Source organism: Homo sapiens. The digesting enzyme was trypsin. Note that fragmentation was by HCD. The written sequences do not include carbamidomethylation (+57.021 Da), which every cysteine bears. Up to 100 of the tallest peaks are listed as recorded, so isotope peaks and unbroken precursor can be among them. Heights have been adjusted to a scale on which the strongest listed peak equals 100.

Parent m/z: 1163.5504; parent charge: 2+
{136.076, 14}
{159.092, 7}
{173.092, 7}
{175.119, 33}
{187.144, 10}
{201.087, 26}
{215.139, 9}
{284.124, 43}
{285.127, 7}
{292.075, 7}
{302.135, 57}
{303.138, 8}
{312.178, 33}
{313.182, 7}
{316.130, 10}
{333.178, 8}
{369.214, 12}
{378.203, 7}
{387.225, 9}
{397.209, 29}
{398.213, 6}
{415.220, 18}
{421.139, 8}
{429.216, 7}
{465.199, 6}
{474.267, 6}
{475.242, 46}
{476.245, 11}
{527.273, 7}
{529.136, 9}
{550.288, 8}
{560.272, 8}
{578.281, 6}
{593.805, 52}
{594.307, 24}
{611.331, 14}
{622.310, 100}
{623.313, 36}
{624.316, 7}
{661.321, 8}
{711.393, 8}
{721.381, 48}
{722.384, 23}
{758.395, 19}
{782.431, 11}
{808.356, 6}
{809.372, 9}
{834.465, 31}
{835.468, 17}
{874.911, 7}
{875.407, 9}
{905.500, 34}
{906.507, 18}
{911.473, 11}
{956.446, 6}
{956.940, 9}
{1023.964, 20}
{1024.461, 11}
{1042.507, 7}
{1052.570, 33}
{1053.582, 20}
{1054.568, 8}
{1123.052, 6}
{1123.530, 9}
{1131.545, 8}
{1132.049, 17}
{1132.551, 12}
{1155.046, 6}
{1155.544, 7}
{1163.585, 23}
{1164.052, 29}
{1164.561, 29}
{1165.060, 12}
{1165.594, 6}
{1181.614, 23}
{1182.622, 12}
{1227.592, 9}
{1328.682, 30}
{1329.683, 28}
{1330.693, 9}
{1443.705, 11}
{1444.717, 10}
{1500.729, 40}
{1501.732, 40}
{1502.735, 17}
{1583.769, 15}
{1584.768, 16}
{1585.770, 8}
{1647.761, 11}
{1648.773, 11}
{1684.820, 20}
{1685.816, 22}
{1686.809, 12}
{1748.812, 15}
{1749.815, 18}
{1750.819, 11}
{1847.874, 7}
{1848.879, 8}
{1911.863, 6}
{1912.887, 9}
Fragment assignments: 136.076 = imm Y | 173.092 = a2 | 175.119 = y1 | 187.144 = int(TL-CO) | 201.087 = b2 | 215.139 = int(TL) | 284.124 = b3-H2O | 285.127 = b3-H2O isotope | 302.135 = b3 | 303.138 = b3 isotope | 312.178 = y2 | 313.182 = y2 isotope | 378.203 = int(TLY) | 387.225 = a4 | 397.209 = b4-H2O | 398.213 = b4-H2O isotope | 415.220 = b4 | 421.139 = int(TM(ox)GD) | 475.242 = y3 | 476.245 = y3 isotope | 550.288 = a5 | 560.272 = b5-H2O | 578.281 = b5 | 622.310 = y4 | 623.313 = y4 isotope | 624.316 = y4 2nd isotope | 661.321 = b6-H2O | 721.381 = y5 | 722.384 = y5 isotope | 808.356 = b7-H2O | 834.465 = y6 | 835.468 = y6 isotope | 874.911 = y14++ | 875.407 = y14++ isotope | 905.500 = y7 | 906.507 = y7 isotope | 956.446 = y15++ | 956.940 = y15++ isotope | 1052.570 = y8 | 1053.582 = y8 isotope | 1131.545 = p-CH4SO++ | 1132.049 = p-CH4SO++ isotope | 1132.551 = p-CH4SO++ 2nd isotope | 1181.614 = y9 | 1182.622 = y9 isotope | 1328.682 = y10 | 1329.683 = y10 isotope | 1330.693 = y10 2nd isotope | 1443.705 = y11 | 1444.717 = y11 isotope | 1500.729 = y12 | 1501.732 = y12 isotope | 1502.735 = y12 2nd isotope | 1583.769 = y13-CH4SO | 1584.768 = y13-CH4SO isotope | 1585.770 = y13-CH4SO 2nd isotope | 1647.761 = y13 | 1648.773 = y13 isotope | 1684.820 = y14-CH4SO | 1685.816 = y14-CH4SO isotope | 1686.809 = y14-CH4SO 2nd isotope | 1748.812 = y14 | 1749.815 = y14 isotope | 1750.819 = y14 2nd isotope | 1847.874 = y15-CH4SO | 1848.879 = y15-CH4SO isotope | 1911.863 = y15
Candidate: AETLYTM(ox)GDFEFALVFYHR, very high
Mods: oxidation on M7 | Formula: C109H152N24O31S | Precursor error: +3.7 ppm | Explained intensity: 75% | Backbone bonds with an ion: 17 of 18 | Protein match: Outer dynein arm-docking complex subunit 4 (ODAD4, Q96NG3) | Location: 88-106 | Protein's organism: Homo sapiens | Precursor neutral mass: 2325.086 Da | Order taken from the database: A1-E2